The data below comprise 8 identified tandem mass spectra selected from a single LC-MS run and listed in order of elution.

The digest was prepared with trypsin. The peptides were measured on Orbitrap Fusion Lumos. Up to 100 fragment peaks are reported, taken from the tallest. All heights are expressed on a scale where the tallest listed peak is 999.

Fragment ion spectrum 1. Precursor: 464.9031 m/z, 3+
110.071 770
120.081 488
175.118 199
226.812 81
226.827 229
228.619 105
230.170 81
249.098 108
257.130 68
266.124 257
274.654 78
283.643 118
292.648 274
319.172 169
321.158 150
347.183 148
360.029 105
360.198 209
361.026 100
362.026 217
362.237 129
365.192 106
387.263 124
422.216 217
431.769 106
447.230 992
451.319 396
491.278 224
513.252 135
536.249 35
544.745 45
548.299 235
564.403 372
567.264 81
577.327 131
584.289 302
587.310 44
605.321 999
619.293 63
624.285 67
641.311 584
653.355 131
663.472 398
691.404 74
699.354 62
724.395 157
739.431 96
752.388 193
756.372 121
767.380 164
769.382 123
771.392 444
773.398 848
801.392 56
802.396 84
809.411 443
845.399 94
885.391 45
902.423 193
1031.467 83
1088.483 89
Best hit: [TMTpro]-GEGGFGHSGRQ, 0.99
Matched peaks: {"360.198": "y3", "447.230": "y4", "584.289": "y5", "292.648": "y5 2+", "641.311": "y6", "321.158": "y6 2+", "845.399": "y8", "902.423": "y9", "1031.467": "y10", "362.237": "b1", "491.278": "b2", "548.299": "b3", "605.321": "b4", "752.388": "b5", "809.411": "b6", "567.264": "y5-NH3", "283.643": "y5-H2O 2+", "624.285": "y6-NH3", "885.391": "y9-NH3", "587.310": "b4-H2O", "577.327": "a4", "724.395": "a5", "110.071": "immonium H", "120.081": "immonium F"}

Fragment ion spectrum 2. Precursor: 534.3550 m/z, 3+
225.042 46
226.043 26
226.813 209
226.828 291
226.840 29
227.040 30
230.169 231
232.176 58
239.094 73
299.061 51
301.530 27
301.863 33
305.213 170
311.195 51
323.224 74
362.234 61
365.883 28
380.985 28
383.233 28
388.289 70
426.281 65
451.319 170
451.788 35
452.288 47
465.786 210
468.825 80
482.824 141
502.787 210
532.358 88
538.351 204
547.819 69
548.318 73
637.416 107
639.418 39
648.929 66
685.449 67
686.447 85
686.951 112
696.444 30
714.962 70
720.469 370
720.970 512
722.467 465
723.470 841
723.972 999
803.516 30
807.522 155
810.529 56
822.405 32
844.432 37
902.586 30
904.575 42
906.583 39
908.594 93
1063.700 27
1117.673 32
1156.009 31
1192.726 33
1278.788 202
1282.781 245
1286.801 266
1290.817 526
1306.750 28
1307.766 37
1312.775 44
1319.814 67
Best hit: [TMTpro]-GK[TMTpro]GLVSK[TMTpro], 0.90
Matched peaks: {"451.319": "y1", "538.351": "y2", "637.416": "y3", "807.522": "y5", "362.234": "b1", "426.281": "b3 2+", "482.824": "b4 2+", "1063.700": "b5", "532.358": "b5 2+", "305.213": "tag ion"}

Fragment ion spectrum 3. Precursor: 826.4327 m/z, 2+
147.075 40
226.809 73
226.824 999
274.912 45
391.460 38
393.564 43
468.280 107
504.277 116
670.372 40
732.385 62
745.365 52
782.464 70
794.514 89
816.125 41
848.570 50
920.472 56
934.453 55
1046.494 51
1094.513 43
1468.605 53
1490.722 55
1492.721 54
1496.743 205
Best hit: [TMTpro]-YLHSDIDTVER, 0.90
Matched peaks: {"504.277": "y4", "732.385": "y6", "934.453": "y8", "468.280": "b1", "920.472": "b5"}

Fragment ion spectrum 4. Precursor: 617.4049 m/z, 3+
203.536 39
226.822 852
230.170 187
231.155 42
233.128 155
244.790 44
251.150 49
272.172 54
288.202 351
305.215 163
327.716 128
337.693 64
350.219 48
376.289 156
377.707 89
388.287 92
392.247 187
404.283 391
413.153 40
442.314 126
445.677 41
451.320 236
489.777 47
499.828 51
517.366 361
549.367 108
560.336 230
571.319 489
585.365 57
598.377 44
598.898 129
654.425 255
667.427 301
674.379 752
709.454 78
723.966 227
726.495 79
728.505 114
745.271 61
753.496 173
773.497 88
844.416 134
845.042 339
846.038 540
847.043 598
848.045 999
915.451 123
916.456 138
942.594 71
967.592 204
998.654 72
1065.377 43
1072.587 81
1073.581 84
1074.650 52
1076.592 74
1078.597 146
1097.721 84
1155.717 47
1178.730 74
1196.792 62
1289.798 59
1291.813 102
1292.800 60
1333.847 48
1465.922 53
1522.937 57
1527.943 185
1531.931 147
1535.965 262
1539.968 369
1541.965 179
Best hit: [TMTpro]-VIHVVDK[TMTpro]K[TMTpro], 0.99
Matched peaks: {"451.320": "y1", "442.314": "y2 2+", "998.654": "y3", "499.828": "y3 2+", "1097.721": "y4", "549.367": "y4 2+", "1196.792": "y5", "598.898": "y5 2+", "1333.847": "y6", "667.427": "y6 2+", "723.966": "y7 2+", "404.283": "b1", "517.366": "b2", "654.425": "b3", "327.716": "b3 2+", "753.496": "b4", "967.592": "b6", "376.289": "a1", "350.219": "int(IHV)", "305.215": "tag ion"}

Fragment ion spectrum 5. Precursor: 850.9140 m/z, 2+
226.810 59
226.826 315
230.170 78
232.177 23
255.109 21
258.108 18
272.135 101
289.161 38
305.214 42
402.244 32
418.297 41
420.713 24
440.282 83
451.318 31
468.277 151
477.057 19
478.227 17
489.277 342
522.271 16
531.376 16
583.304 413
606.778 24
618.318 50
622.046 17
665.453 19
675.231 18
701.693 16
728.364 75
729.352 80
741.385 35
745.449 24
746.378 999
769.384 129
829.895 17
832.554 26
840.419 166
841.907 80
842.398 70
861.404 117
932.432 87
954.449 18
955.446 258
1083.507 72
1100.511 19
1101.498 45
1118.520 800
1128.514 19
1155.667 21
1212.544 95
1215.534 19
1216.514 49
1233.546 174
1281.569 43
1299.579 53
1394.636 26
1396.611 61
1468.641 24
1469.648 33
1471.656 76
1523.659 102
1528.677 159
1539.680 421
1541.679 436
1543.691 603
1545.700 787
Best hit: [TMTpro]-YDWADQESLNR, 0.99
Matched peaks: {"289.161": "y2", "402.244": "y3", "489.277": "y4", "618.318": "y5", "746.378": "y6", "861.404": "y7", "932.432": "y8", "1118.520": "y9", "1233.546": "y10", "468.277": "b1", "583.304": "b2", "769.384": "b3", "840.419": "b4", "955.446": "b5", "1083.507": "b6", "1212.544": "b7", "1299.579": "b8", "272.135": "y2-NH3", "728.364": "y6-H2O", "729.352": "y6-NH3", "1100.511": "y9-H2O", "1101.498": "y9-NH3", "1215.534": "y10-H2O", "1216.514": "y10-NH3", "1281.569": "b8-H2O", "440.282": "a1", "741.385": "a3", "841.907": "precursor-H2O 2+", "842.398": "precursor-NH3 2+", "258.108": "int(QE)", "305.214": "tag ion"}

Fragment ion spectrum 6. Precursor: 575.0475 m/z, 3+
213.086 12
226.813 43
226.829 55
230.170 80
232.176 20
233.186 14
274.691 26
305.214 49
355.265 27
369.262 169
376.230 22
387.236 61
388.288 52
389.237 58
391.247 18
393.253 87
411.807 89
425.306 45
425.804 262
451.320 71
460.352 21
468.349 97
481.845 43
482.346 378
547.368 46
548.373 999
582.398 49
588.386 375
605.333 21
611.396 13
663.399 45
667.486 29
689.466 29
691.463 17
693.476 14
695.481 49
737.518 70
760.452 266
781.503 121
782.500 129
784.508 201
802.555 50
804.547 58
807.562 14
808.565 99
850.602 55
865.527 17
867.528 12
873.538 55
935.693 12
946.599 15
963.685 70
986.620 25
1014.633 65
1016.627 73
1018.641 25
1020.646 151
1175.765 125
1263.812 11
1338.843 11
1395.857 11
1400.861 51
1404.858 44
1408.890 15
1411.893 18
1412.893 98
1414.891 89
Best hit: [TMTpro]-K[TMTpro]ILPDPK[TMTpro], 0.99
Matched peaks: {"451.320": "y1", "548.373": "y2", "274.691": "y2 2+", "663.399": "y3", "760.452": "y4", "873.538": "y5", "986.620": "y6", "737.518": "b1", "369.262": "b1 2+", "850.602": "b2", "425.804": "b2 2+", "963.685": "b3", "482.346": "b3 2+", "1175.765": "b5", "588.386": "b5 2+", "935.693": "a3", "213.086": "int(PD)", "305.214": "tag ion"}

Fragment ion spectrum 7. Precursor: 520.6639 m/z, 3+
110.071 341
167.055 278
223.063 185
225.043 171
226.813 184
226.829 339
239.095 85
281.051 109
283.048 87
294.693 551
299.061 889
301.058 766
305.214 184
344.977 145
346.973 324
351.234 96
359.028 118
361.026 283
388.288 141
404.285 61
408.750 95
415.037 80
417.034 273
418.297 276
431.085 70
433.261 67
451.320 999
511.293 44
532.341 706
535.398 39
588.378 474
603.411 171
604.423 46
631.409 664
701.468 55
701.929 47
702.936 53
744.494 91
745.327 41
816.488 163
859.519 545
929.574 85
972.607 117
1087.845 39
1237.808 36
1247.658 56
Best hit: [TMTpro]-LNVIDLHK[TMTpro], 0.99
Matched peaks: {"451.320": "y1", "588.378": "y2", "294.693": "y2 2+", "701.468": "y3", "351.234": "y3 2+", "816.488": "y4", "408.750": "y4 2+", "929.574": "y5", "418.297": "b1", "532.341": "b2", "631.409": "b3", "744.494": "b4", "859.519": "b5", "972.607": "b6", "603.411": "a3", "110.071": "immonium H", "305.214": "tag ion"}

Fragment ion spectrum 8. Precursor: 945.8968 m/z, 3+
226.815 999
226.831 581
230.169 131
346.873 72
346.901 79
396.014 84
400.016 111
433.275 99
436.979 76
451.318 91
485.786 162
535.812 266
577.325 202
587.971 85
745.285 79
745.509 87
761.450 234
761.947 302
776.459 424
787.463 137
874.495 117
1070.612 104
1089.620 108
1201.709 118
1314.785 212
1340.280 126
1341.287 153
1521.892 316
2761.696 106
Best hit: [TMTpro]-QGSPLSLTLIPESK[TMTpro]PGNGK[TMTpro], 0.90
Matched peaks: {"451.318": "y1", "776.459": "y5", "1521.892": "y9", "761.450": "y9 2+", "433.275": "b1", "577.325": "b3", "787.463": "b5", "874.495": "b6", "1201.709": "b9", "1314.785": "b10", "1070.612": "b8-H2O", "761.947": "y9 2+ M+1"}